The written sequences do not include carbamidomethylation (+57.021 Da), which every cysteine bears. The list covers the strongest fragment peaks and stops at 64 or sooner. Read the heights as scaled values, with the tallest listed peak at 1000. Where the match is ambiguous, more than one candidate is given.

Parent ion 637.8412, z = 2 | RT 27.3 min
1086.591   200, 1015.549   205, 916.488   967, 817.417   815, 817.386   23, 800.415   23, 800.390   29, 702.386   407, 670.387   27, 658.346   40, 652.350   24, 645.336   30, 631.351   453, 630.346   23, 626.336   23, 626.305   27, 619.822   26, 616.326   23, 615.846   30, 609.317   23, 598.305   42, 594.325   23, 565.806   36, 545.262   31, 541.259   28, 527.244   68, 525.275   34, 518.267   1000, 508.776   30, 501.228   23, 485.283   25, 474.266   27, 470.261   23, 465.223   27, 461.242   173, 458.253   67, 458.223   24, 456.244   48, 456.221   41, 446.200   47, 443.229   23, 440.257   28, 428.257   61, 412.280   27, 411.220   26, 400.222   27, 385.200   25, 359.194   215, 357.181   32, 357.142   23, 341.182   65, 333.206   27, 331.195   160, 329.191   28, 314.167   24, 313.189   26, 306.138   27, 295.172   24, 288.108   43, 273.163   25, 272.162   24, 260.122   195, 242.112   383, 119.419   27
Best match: STAVVDAIGSQAR - confident
Mods: none | Chemical formula: C52H91N17O20 | Calculated monoisotopic mass: 1273.6626 Da | Explained intensity: 81% | Bond coverage: 9 of 12 | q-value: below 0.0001 | Protein: Polar localization protein TipN (tipN, A0A0H3C899)
Fragment matches:
518.267,y5
916.488,y9
817.417,y8
631.351,y6
702.386,y7
242.112,b3-H2O
359.194,b4
1015.549,y10
1086.591,y11
260.122,b3
461.242,y4
331.195,a4
458.253,b5
341.182,b4-H2O
357.181,y3-NH3
800.390,y8-NH3
440.257,b5-H2O
626.305,b7-H2O
272.162,internal TAV
443.229,y4-H2O
594.325,y12^2+

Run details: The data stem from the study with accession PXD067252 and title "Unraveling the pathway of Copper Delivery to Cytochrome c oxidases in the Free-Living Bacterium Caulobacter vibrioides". The sample material stems from Caulobacter vibrioides NA1000. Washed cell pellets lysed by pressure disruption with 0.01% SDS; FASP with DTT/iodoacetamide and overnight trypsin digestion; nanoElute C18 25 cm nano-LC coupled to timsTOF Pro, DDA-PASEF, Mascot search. Sample details: strain: NA1000; material: whole cells. Digested with trypsin. The mass spectrometer was timsTOF Pro.